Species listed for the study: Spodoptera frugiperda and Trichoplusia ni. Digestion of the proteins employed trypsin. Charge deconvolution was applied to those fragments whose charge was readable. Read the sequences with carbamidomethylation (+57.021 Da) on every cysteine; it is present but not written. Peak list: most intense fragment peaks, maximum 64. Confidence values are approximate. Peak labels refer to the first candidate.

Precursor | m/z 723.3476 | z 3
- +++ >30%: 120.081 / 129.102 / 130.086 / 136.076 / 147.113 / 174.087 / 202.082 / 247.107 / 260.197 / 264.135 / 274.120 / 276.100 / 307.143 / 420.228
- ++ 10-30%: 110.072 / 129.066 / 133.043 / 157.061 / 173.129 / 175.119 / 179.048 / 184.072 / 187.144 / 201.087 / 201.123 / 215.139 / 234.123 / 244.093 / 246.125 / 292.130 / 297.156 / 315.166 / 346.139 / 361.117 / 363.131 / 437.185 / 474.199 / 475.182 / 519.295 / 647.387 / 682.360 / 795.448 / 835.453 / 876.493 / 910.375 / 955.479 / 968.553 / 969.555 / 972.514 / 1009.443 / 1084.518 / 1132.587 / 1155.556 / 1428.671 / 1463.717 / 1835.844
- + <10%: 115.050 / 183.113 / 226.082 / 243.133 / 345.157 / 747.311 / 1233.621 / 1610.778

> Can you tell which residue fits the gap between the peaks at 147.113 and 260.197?
The distance between the peaks is 113.084, which fits the residue mass of leucine or isoleucine (L/I), 113.084.

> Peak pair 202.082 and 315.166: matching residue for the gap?
The step is 113.084; leucine or isoleucine (L/I) has residue mass 113.084 and matches it.

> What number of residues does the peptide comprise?
19 residues long.

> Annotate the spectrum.
147.113 y1+ +K, 260.197 y2+ +I, 187.144 y3++ +I, 835.453 y8+, 972.514 y9+ +H, 1233.621 y11+ +NF, 1463.717 y13+ +TE, 1610.778 y14+ +F, 202.082 b2+ +NS, 315.166 b3+ +I, 129.102 y1-H2O+, 130.086 y1-NH3+, 955.479 y9-NH3+, 1835.844 y16-H2O+, 184.072 b2-H2O+, 297.156 b3-H2O+, 174.087 a2+, 1084.518 prec++, 110.072 Imm-H, 120.081 Imm-F

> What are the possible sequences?
NSIENFTENFHSSNSSIIK
Reliability: very strong
Other contenders: none close

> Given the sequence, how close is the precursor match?
Calculated m/z: 723.3467; error: +1.3 ppm.

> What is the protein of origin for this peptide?
RNA-binding protein 45 (LOC118262467, A0A9R0DTZ2, Spodoptera frugiperda), residues 194 to 212; number of other genes with the same peptide: 1.

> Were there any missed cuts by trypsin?
It has none.